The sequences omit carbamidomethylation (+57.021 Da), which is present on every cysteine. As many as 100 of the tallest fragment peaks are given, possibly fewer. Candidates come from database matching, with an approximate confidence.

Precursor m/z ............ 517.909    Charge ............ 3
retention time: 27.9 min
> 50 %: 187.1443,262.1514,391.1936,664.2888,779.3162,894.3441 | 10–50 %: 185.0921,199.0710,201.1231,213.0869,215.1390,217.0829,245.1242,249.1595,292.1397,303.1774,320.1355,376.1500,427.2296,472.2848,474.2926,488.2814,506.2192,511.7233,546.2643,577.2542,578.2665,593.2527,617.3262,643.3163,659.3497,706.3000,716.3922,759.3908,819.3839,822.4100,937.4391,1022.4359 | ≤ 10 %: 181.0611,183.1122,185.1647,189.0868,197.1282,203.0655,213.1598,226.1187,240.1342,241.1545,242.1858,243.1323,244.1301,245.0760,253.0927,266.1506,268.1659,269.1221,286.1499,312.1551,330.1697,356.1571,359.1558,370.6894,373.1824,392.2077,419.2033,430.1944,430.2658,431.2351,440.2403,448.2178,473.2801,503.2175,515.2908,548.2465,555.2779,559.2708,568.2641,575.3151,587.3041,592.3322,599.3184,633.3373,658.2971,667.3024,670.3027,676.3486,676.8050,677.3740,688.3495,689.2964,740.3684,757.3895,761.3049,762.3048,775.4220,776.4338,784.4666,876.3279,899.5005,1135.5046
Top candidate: SLESLKDDASDESR, almost certain
Molecular formula: C61H102N18O29
Monoisotopic mass: 1550.7060 Da
Share of listed intensity explained: 37%
Precursor neutral mass: 1550.705 Da
Labelled peaks: 262.1514 (y2), 391.1936 (y3), 506.2192 (y4), 593.2527 (y5), 664.2888 (y6), 779.3162 (y7), 894.3441 (y8), 1022.4359 (y9), 511.7233 (y9²⁺), 568.2641 (y10²⁺), 201.1231 (b2), 330.1697 (b3), 689.2964 (b13²⁺), 245.1242 (y2-NH3), 373.1824 (y3-H2O), 761.3049 (y7-H2O), 876.3279 (y8-H2O), 667.3024 (y12-H2O²⁺), 183.1122 (b2-H2O), 312.1551 (b3-H2O), 359.1558 (int KDD), 430.1944 (int KDDA)

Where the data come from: The digestion used trypsin. The fragmentation method was HCD, and the measurements were made on Q Exactive.